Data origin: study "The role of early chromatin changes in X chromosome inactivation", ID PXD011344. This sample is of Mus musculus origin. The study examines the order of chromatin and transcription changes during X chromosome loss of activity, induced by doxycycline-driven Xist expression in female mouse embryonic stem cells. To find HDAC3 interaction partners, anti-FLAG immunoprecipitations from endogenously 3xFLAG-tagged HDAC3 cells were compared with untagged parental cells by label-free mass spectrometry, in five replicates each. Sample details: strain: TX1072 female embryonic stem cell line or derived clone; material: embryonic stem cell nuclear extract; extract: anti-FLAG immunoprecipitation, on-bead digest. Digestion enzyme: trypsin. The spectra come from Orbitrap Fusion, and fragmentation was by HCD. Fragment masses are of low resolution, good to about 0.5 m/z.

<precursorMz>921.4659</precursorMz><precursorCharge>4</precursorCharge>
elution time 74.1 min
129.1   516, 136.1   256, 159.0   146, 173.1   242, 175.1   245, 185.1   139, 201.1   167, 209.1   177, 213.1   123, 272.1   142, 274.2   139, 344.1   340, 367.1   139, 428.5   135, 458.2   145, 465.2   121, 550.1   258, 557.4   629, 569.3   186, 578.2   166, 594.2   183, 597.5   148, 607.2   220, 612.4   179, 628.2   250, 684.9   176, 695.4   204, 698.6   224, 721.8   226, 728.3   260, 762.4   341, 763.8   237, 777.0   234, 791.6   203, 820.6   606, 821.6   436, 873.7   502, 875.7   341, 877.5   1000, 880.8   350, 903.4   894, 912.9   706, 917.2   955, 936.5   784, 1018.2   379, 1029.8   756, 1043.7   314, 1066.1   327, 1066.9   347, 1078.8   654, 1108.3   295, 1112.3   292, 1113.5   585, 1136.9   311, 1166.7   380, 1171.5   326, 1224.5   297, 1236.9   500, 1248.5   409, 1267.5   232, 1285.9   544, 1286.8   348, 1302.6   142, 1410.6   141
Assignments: 136.1 [imm. Y], 159.0 [imm. W], 175.1 [y1], 274.2 [y5 2+], 557.4 [y11 2+], 569.3 [a5], 597.5 [b5], 695.4 [b6-NH3], 762.4 [y8], 820.6 [y24 3+], 877.5 [y9], 903.4 [b24 3+], 917.2 [precursor-H2O 4+], 936.5 [b25 3+], 1029.8 [y29 3+], 1066.1 [b18 2+], 1078.8 [y30 3+ or y22-H2O 2+], 1112.3 [y31 3+], 1113.5 [y11], 1136.9 [b32 3+ or y23 2+], 1166.7 [y32 3+], 1224.5 [b10], 1285.9 [b23 2+], 1410.6 [b11]
Suggested sequence: KGYTFDYAYDWVGRPIPTPVGSVHVDSGASAITR (99%)
Modifications: none
Elemental formula: C168H248N44O50
Monoisotopic mass: 3681.8216 Da
Mass error: +3.5 ppm
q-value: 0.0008